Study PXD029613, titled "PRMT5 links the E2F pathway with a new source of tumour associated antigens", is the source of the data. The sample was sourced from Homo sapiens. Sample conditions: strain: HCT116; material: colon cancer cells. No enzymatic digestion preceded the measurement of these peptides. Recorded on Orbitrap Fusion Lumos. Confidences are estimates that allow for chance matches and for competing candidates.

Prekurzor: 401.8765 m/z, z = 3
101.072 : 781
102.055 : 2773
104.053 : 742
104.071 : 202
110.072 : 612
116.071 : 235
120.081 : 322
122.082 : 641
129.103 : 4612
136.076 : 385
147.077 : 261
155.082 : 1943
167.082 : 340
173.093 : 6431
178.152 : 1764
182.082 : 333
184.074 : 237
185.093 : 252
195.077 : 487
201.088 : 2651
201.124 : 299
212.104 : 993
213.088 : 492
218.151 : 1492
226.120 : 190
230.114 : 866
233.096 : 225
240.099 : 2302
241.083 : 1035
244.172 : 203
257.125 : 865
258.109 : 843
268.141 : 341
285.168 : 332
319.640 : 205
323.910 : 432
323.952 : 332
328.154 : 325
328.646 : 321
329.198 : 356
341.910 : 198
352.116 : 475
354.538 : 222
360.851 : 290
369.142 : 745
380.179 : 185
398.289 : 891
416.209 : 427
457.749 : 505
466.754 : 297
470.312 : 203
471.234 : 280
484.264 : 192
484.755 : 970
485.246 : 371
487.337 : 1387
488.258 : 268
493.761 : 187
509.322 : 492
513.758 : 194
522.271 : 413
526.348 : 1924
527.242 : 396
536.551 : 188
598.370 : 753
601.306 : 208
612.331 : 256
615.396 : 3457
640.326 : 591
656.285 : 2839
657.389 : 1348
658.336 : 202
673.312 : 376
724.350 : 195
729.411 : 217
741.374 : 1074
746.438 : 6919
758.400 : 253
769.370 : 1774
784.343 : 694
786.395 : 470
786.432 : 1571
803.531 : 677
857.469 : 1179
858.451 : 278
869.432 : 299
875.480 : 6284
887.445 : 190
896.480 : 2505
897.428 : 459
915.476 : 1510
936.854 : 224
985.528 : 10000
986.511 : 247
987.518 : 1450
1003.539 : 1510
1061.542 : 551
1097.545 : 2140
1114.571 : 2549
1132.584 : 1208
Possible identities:
* AEQEMQRIKA, 99%
Formula: C49H86N16O17S
Error: -0.1 ppm
Cleavages seen: 8 of 9
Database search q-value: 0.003
Protein match: Merlin (NF2, P35240)
Protein's organism: Homo sapiens
Precursor neutral mass: 1202.608 Da
Order not shown by the fragments: R7-I8
Fragment matches:
  101.07 immonium Q
  102.06 immonium E
  104.05 immonium M
  173.09 a2+
  201.09 b2+
  201.12 y2-NH3+
  218.15 y2+
  230.11 internal EQ-CO
  240.10 internal EQ-H2O
  244.17 y4++
  258.11 internal EQ
  285.17 internal QR
  398.29 internal RIK
  416.21 internal MQR
  470.31 y4-NH3+
  487.34 y4+
  493.76 y8-NH3++
  526.35 internal QRIK
  598.37 y5-NH3+
  615.40 y5+
  729.41 y6-NH3+
  746.44 y6+
  857.47 y7-H2O+
  858.45 y7-NH3+
  875.48 y7+
  985.53 y8-H2O+
  986.51 y8-NH3+
  1003.54 y8+
  1097.55 b9-NH3+
  1114.57 b9+
  1132.58 y9+